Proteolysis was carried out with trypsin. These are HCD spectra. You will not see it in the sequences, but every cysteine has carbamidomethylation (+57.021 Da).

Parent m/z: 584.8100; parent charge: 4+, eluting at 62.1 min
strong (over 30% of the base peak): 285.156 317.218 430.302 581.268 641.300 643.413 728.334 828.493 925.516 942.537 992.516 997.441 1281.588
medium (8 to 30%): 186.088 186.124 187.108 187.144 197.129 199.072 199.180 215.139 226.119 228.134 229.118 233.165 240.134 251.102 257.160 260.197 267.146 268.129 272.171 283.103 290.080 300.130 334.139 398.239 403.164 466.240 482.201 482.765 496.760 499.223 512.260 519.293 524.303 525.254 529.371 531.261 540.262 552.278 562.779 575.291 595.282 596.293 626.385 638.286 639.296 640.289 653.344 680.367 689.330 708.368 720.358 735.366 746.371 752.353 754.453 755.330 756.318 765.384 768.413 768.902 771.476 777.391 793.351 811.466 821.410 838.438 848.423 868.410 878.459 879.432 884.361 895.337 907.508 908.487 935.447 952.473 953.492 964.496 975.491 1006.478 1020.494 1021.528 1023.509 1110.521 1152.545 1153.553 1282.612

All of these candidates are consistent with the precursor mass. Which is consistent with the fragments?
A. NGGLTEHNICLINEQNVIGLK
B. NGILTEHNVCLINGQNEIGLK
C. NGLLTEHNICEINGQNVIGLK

C; NGLLTEHNICEINGQNVIGLK.

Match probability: 0.99
What each peak is: 186.088 (int. GQ), 187.144 (int. LT-CO), 197.129 (int. LT-H2O), 215.139 (int. LT), 228.134 (int. NI), 257.160 (a3+), 260.197 (y2+), 267.146 (b3-H2O+), 268.129 (b3-NH3+), 285.156 (b3+), 290.080 (int. CE), 300.130 (int. NGQ), 317.218 (y3+), 398.239 (b4+), 403.164 (int. ICE), 430.302 (y4+), 482.201 (int. TEHN), 496.760 (b9++), 529.371 (y5+), 626.385 (y6-NH3+), 641.300 (b11++), 643.413 (y6+), 689.330 (b12-NH3++), 765.384 (b7+), 771.476 (y7+), 811.466 (y8-NH3+), 828.493 (y8+), 879.432 (b8+), 925.516 (y9-NH3+), 942.537 (y9+), 975.491 (b9-NH3+), 992.516 (b9+), 1152.545 (b10+), 1153.553 (b10+ 13C), 1281.588 (b11+)